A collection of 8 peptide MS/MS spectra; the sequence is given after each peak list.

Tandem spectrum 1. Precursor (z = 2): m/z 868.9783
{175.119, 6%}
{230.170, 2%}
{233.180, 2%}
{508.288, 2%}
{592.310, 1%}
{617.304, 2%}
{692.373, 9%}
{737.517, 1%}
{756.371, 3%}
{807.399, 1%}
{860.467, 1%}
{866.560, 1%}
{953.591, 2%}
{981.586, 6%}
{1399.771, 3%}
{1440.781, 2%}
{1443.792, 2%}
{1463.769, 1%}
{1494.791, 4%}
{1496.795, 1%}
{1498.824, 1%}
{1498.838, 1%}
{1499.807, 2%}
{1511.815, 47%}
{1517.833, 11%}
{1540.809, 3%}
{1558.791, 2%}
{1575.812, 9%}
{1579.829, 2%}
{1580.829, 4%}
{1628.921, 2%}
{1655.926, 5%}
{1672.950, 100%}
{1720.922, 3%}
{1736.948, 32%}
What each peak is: 175.12 (y1 +R), 508.29 (y4 +YAV), 756.37 (y6 +M(ox)T), 737.52 (b1 +(tmtpro)-K(tmtpro)), 866.56 (b2 +E), 981.59 (b3 +D), 1463.77 (b7), 592.31 (y5-NH3), 692.37 (y6-CH4SO), 807.40 (y7-CH4SO), 1399.77 (b7-CH4SO), 1498.84 (b8-CH4SO), 953.59 (a3), 860.47 (p-NH3++), 1736.95 (p)
What it could be:
1) (tmtpro)-K(tmtpro)EDM(ox)TYAVR (highly likely)
Precursor mass error: -0.2 ppm

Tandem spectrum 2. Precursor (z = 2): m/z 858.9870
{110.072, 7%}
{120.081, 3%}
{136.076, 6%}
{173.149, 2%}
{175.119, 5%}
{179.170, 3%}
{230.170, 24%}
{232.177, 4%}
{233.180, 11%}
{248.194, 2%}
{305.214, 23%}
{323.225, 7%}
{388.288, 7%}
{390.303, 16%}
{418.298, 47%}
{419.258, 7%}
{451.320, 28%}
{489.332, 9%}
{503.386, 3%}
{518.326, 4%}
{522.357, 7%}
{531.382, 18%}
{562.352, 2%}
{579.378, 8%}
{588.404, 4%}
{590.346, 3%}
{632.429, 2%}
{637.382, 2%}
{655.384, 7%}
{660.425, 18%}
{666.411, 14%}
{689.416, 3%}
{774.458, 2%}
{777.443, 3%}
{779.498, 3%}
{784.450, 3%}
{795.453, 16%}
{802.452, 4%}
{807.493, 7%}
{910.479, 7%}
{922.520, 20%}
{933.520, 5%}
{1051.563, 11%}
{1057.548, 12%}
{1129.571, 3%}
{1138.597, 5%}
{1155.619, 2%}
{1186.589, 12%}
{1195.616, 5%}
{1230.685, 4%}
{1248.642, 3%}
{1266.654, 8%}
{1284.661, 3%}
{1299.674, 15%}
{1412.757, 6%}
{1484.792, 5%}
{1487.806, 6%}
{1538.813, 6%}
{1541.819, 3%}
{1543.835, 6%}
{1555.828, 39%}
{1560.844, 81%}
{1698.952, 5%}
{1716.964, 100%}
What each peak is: 451.32 (y1 +K(tmtpro)), 522.36 (y2 +A), 637.38 (y3 +D), 784.45 (y4 +F), 1129.57 (y7 +TED), 1299.67 (y9 +AV), 418.30 (b1 +(tmtpro)-L), 489.33 (b2 +A), 588.40 (b3 +V), 933.52 (b6 +TED), 1195.62 (b8 +FD), 1266.65 (b9 +A), 1248.64 (b9-H2O), 390.30 (a1), 1716.96 (p), 120.08 (F immonium), 305.21 (whole tag)
What it could be:
1) (tmtpro)-LAVTEDFDAK(tmtpro) (highly likely)
Precursor mass error: +0.2 ppm
Likely also present: (tmtpro)-LIEFDESQK(tmtpro), charge 2, m/z 858.99; its peaks: 531.38 (b2), 579.38 (y2), 660.43 (b3), 666.41 (y3), 795.45 (y4), 807.49 (b4), 910.48 (y5), 922.52 (b5), 1051.56 (b6), 1057.55 (y6), 1138.60 (b7), 1186.59 (y7)

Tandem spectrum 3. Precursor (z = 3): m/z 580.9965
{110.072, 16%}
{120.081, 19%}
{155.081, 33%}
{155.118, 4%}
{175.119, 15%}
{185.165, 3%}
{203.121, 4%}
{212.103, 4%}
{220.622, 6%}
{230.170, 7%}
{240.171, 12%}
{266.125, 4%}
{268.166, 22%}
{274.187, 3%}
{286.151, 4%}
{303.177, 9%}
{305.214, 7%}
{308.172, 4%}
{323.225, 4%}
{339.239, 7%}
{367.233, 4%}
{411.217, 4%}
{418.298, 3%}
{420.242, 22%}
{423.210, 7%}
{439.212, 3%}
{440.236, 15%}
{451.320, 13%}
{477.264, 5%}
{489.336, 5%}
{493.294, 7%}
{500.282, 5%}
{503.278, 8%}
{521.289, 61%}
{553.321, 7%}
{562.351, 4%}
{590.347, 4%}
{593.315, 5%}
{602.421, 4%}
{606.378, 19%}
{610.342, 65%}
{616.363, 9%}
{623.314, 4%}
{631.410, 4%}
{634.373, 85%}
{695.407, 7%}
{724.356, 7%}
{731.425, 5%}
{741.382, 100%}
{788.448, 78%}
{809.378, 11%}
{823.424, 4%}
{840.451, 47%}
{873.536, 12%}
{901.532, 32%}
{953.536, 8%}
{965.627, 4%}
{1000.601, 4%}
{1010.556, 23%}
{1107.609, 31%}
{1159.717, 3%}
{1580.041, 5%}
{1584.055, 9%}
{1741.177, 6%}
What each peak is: 175.12 (y1 +R), 303.18 (y2 +Q), 440.24 (y3 +H), 220.62 (y3++), 553.32 (y4 +L), 610.34 (y5 +G), 741.38 (y6 +M), 840.45 (y7 +V), 953.54 (y8 +L), 1010.56 (y9 +G), 1107.61 (y10 +P), 420.24 (b1 +(tmtpro)-D), 521.29 (b2 +T), 634.37 (b3 +L), 731.43 (b4 +P), 788.45 (b5 +G), 901.53 (b6 +L), 1000.60 (b7 +V), 286.15 (y2-NH3), 423.21 (y3-NH3), 593.32 (y5-NH3), 724.36 (y6-NH3), 823.42 (y7-NH3), 503.28 (b2-H2O), 616.36 (b3-H2O), 493.29 (a2), 606.38 (a3), 873.54 (a6), 155.08 (internal-PG), 266.13 (internal-HQ), 268.17 (internal-LPG), 308.17 (internal-GLH), 367.23 (internal-PGLV), 439.21 (internal-MGLH), 110.07 (H immonium), 305.21 (whole tag)
What it could be:
1) (tmtpro)-DTLPGLVMGLHQR (almost certain)
Precursor mass error: -0.0 ppm

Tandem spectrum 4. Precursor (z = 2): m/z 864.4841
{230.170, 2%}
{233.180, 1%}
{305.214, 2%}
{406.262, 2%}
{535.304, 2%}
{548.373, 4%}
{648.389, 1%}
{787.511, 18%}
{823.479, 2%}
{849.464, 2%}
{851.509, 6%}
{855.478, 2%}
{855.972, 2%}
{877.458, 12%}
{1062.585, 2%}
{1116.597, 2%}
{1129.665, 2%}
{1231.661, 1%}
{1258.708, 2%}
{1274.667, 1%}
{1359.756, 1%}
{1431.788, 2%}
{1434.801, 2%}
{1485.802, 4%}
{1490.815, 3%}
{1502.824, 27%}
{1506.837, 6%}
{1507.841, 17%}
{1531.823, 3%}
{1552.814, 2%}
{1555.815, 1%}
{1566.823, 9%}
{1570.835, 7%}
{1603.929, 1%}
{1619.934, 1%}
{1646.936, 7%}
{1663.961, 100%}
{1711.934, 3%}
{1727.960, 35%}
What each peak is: 548.37 (y2 +PK(tmtpro)), 851.51 (y4 +M(ox)R), 406.26 (b1 +(tmtpro)-T), 535.30 (b2 +E), 648.39 (b3 +L), 877.46 (b5 +ND), 787.51 (y4-CH4SO), 1129.67 (y7-CH4SO), 1258.71 (y8-CH4SO), 1116.60 (b7-CH4SO), 849.46 (a5), 855.48 (p-H2O++), 855.97 (p-NH3++), 1727.96 (p), 305.21 (whole tag)
What it could be:
1) (tmtpro)-TELNDM(ox)RPK(tmtpro) (highly likely)
Precursor mass error: +0.2 ppm

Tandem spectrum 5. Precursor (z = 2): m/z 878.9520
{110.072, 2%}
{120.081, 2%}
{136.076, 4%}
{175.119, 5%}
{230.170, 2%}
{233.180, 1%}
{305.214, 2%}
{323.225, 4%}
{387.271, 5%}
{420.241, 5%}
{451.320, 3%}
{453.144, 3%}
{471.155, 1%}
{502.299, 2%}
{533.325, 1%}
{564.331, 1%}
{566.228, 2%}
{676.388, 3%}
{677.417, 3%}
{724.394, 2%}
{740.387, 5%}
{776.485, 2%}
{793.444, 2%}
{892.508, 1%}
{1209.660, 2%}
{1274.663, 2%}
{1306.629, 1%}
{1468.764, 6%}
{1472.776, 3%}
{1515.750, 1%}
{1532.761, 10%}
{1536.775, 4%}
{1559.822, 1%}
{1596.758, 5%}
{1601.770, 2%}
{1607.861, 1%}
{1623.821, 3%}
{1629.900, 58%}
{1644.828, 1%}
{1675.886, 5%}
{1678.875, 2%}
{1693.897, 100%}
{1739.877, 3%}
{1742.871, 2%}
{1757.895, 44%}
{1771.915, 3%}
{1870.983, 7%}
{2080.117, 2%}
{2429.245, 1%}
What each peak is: 175.12 (y1 +R), 387.27 (y3 +VI), 502.30 (y4 +D), 420.24 (b1 +(tmtpro)-D), 533.33 (b2 +L), 793.44 (b4 +M(ox)L), 1306.63 (b8-CH4SO), 305.21 (whole tag)
What it could be:
1) (tmtpro)-DLM(ox)LWM(ox)EDVIR (highly likely)
Precursor mass error: +1.9 ppm

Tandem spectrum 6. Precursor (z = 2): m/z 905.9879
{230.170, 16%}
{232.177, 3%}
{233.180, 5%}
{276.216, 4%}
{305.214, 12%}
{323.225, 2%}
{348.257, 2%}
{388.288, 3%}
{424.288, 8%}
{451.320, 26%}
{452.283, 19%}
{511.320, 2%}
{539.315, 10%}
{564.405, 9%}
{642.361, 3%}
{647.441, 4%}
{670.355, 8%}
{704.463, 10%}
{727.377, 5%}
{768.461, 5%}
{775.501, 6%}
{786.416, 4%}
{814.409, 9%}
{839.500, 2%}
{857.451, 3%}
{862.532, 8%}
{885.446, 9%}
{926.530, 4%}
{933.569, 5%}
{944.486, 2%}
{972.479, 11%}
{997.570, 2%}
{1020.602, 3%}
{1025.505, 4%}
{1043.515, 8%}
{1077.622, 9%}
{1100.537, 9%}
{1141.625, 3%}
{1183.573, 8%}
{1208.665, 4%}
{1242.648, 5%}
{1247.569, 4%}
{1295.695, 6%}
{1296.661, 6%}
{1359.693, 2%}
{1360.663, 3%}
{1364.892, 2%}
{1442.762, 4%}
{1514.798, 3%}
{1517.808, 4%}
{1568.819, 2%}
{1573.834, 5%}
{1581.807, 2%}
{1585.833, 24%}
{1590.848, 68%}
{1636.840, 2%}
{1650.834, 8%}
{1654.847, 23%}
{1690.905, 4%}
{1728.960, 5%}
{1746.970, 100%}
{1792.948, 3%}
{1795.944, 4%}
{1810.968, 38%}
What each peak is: 451.32 (y1 +K(tmtpro)), 564.41 (y2 +I), 768.46 (y4 +GM(ox)), 839.50 (y5 +A), 926.53 (y6 +S), 997.57 (y7 +A), 1141.63 (y9 +GS), 1359.69 (y11 +SM), 452.28 (b1 +(tmtpro)-F), 539.32 (b2 +S), 670.36 (b3 +M), 727.38 (b4 +G), 814.41 (b5 +S), 885.45 (b6 +A), 972.48 (b7 +S), 1043.52 (b8 +A), 1100.54 (b9 +G), 1247.57 (b10 +M(ox)), 1360.66 (b11 +I), 647.44 (y3-CH4SO), 704.46 (y4-CH4SO), 775.50 (y5-CH4SO), 862.53 (y6-CH4SO), 933.57 (y7-CH4SO), 1020.60 (y8-CH4SO), 1077.62 (y9-CH4SO), 1208.67 (y10-CH4SO), 1295.70 (y11-CH4SO), 1025.51 (b8-H2O), 1183.57 (b10-CH4SO), 1296.66 (b11-CH4SO), 424.29 (a1), 511.32 (a2), 642.36 (a3), 786.42 (a5), 857.45 (a6), 944.49 (a7), 1810.97 (p), 305.21 (whole tag)
What it could be:
1) (tmtpro)-FSMGSASAGM(ox)IK(tmtpro) (almost certain)
Precursor mass error: -0.1 ppm

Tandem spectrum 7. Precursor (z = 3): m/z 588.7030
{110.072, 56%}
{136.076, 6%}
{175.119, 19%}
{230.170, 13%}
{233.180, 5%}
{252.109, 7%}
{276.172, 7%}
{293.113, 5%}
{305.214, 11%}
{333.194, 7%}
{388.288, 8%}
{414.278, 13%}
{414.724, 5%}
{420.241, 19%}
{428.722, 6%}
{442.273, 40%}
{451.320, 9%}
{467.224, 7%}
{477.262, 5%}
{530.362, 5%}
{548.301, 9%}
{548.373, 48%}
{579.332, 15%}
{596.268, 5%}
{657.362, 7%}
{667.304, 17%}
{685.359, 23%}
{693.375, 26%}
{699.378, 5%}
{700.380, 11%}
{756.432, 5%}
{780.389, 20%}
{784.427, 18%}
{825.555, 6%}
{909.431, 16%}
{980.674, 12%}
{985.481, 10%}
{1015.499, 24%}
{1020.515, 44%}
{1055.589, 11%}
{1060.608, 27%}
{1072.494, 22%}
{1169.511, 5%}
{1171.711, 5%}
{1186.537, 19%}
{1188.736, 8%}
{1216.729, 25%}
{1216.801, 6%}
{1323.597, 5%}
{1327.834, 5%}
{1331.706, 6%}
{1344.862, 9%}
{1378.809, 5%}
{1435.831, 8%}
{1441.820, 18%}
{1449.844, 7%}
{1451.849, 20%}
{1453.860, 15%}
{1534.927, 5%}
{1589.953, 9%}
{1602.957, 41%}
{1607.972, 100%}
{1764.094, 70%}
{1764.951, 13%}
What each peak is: 451.32 (y1 +K(tmtpro)), 548.37 (y2 +P), 980.67 (y3 +K(tmtpro)), 1216.80 (y5 +HV), 1344.86 (y6 +Q), 420.24 (b1 +(tmtpro)-D), 548.30 (b2 +Q), 685.36 (b3 +H), 784.43 (b4 +V), 1216.73 (b5 +K(tmtpro)), 530.36 (y2-H2O), 1327.83 (y6-NH3), 657.36 (a3), 756.43 (a4), 1188.74 (a5), 1764.09 (p), 110.07 (H immonium), 305.21 (whole tag)
What it could be:
1) (tmtpro)-DQHVK(tmtpro)PK(tmtpro) (almost certain)
Precursor mass error: -0.2 ppm

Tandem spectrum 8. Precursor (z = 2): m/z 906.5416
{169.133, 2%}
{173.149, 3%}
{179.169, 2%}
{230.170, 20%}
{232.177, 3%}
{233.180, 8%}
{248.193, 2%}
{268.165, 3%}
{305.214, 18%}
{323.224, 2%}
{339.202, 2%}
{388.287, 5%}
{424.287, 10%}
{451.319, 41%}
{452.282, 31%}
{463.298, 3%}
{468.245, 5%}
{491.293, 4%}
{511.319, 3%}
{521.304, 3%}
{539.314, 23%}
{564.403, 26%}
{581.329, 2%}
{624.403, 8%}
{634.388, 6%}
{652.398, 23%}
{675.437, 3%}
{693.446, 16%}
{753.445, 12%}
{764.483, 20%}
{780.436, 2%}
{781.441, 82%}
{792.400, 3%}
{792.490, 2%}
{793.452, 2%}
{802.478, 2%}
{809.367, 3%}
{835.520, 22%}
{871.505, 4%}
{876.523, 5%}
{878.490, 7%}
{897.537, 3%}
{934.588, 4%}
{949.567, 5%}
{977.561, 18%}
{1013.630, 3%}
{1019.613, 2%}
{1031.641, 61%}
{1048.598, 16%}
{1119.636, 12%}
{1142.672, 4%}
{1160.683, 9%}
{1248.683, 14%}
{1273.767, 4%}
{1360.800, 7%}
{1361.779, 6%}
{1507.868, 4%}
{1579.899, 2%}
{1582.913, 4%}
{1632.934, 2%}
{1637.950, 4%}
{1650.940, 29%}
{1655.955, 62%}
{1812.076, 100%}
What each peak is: 451.32 (y1 +K(tmtpro)), 564.40 (y2 +L), 693.45 (y3 +E), 764.48 (y4 +A), 835.52 (y5 +A), 934.59 (y6 +V), 1031.64 (y7 +P), 1160.68 (y8 +E), 1273.77 (y9 +L), 1360.80 (y10 +S), 452.28 (b1 +(tmtpro)-F), 539.31 (b2 +S), 652.40 (b3 +L), 781.44 (b4 +E), 878.49 (b5 +P), 977.56 (b6 +V), 1048.60 (b7 +A), 1119.64 (b8 +A), 1248.68 (b9 +E), 675.44 (y3-H2O), 1013.63 (y7-H2O), 1142.67 (y8-H2O), 521.30 (b2-H2O), 634.39 (b3-H2O), 424.29 (a1), 511.32 (a2), 624.40 (a3), 753.45 (a4), 949.57 (a6), 897.54 (p-H2O++), 1812.08 (p), 268.17 (internal-PVA), 339.20 (internal-PVAA), 468.25 (internal-PVAAE), 581.33 (internal-PVAAEL), 305.21 (whole tag)
What it could be:
1) (tmtpro)-FSLEPVAAELK(tmtpro) (almost certain)
Precursor mass error: -0.2 ppm

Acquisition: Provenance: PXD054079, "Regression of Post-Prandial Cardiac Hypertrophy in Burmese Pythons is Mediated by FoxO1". The sample was sourced from Python bivittatus. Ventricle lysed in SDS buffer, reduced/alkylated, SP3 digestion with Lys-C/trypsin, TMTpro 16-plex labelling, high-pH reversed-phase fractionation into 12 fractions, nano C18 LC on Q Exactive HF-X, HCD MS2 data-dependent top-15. enzyme=trypsin. Spectrometer: Q Exactive HF-X. Where isotope peaks gave a fragment's charge, it was converted to its singly charged m/z.